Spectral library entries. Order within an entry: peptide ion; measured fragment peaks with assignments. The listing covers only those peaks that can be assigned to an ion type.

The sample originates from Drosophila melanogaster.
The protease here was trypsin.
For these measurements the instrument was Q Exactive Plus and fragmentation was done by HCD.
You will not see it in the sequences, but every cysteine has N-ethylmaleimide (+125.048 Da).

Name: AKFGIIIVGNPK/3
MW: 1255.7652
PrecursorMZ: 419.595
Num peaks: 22
87.056 13 imm(N)
120.081 53 imm(F)
129.102 81 y(1)-H2O
130.086 7 y(1)-NH3
147.113 14 y(1)
183.113 6 b(2)-NH3
200.140 25 b(2)
226.155 12 y(2)-H2O
244.166 63 y(2)
314.195 7 y(6)²⁺
318.181 12 internal FGI
398.206 6 y(4)-NH3
415.230 64 y(4)
431.265 10 internal FGII
446.276 9 internal KFGI
489.321 6 a(5)
514.299 100 y(5)
517.314 37 b(5)
602.401 11 a(6)
627.382 45 y(6)
630.398 35 b(6)
743.483 7 b(7)
Certainty: very strong

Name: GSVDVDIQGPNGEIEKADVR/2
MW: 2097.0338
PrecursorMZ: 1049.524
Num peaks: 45
175.119 14 y(1)
215.103 6 internal VD
226.119 7 b(3)-H2O
274.187 100 y(2)
330.130 6 internal DVD
341.146 7 b(4)-H2O
359.156 22 b(4)
389.215 9 y(3)
430.230 7 a(5)
440.215 12 b(5)-H2O
443.215 3 internal DVDI
458.225 13 b(5)
460.253 12 y(4)
555.242 10 b(6)-H2O
573.252 19 b(6)
588.346 14 y(5)
642.832 7 y(12)²⁺
668.324 9 b(7)-H2O
686.334 16 b(7)
698.351 6 y(13)-NH3²⁺
706.863 5 y(13)²⁺
717.392 11 y(6)
763.402 30 y(14)²⁺
796.381 3 b(8)-H2O
814.396 8 b(8)
820.918 15 y(15)²⁺
830.473 9 y(7)
870.451 23 y(16)²⁺
927.966 6 y(17)²⁺
977.496 5 y(18)²⁺
1016.529 8 y(9)
1040.519 16 precursor-H2O²⁺
1041.014 27 precursor-NH3²⁺
1122.515 3 b(12)-NH3
1227.633 39 y(11)
1267.640 5 y(12)-NH3
1284.655 88 y(12)
1394.712 6 y(13)-H2O
1395.689 21 y(13)-NH3
1412.714 40 y(13)
1525.792 14 y(14)
1623.797 4 y(15)-NH3
1640.826 20 y(15)
1807.843 3 b(18)-NH3
1824.858 38 b(18)
Certainty: very strong